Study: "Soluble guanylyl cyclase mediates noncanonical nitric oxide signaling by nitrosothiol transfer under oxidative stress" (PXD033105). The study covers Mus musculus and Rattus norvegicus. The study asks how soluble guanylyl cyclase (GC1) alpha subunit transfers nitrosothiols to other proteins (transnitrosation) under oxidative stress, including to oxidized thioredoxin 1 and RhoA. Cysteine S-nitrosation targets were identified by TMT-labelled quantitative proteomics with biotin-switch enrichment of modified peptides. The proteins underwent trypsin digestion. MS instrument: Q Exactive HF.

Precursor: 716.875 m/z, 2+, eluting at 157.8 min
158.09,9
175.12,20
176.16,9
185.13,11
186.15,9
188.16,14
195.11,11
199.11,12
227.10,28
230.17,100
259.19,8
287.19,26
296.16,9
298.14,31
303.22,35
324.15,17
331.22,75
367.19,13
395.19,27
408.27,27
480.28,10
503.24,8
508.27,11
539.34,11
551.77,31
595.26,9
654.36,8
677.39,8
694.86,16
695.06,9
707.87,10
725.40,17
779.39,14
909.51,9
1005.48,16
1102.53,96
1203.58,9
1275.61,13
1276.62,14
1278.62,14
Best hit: (tmt)-TPPEAIALC(mmts)SR - very strong
Modifications: a TMT 6/10/11-plex tag on the N-terminus and methylthio (MMTS) blocking on C9; Molecular formula: C58[13C]4H106N15[15N]O18S2; Matched intensity: 73%; Cleavages seen: 7 of 10; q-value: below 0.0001; Stretches of unproven order: P3-E4, L8-S10
Annotated peaks:
ion	m/z
y1-NH3	158.09
y1	175.12
internal-AI	185.13
internal-PP	195.11
internal-PE-CO	199.11
internal-PE	227.10
tag ion	230.17
y5²⁺	298.14
a1	303.22
internal-PPE	324.15
b1	331.22
internal-PPEA	395.19
y9²⁺	503.24
internal-PPEAI	508.27
y10²⁺	551.77
y5	595.26
b4	654.36
precursor-H2O²⁺	707.87
b5	725.40
y7	779.39
b7	909.51
y9	1005.48
y10	1102.53